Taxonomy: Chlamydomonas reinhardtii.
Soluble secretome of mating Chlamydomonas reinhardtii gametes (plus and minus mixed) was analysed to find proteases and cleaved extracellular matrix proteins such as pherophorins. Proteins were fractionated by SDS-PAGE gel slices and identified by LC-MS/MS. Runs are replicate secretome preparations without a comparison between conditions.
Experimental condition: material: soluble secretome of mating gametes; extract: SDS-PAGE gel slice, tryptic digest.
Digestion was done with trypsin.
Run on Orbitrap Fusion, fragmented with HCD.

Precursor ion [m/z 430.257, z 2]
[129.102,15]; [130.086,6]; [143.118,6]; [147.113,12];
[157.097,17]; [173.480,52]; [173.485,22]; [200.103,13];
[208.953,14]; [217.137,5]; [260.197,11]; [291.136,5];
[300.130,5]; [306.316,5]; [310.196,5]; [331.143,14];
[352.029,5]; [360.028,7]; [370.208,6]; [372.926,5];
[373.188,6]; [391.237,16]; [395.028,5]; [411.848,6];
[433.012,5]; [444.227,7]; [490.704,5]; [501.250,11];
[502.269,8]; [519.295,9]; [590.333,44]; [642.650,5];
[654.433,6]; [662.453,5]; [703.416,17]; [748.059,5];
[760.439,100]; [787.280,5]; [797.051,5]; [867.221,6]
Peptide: VGLAQMLK (0.99)
Modified residues: none
Formula: C38H70N10O10S
Theoretical neutral mass: 858.4997 Da
Protein match: pyridoxal 5'-phosphate synthase (glutamine hydrolyzing) (CHLRE_15g643550v5, A0A2K3CWZ6)
Position in protein: 14-21
Species: Chlamydomonas reinhardtii
Measured neutral mass: 858.499 Da
Residues whose order the peaks leave open: none
Explained peaks:
- a2, 129.102
- y1-17, 130.086
- y1, 147.113
- b2, 157.097
- int. AQ, 200.103
- y2, 260.197
- int. AQM, 331.143
- int. GLAQ, 370.208
- int. QML, 373.188
- y3, 391.237
- int. LAQM, 444.227
- y4-17, 502.269
- y4, 519.295
- y5, 590.333
- y6, 703.416
- y7, 760.439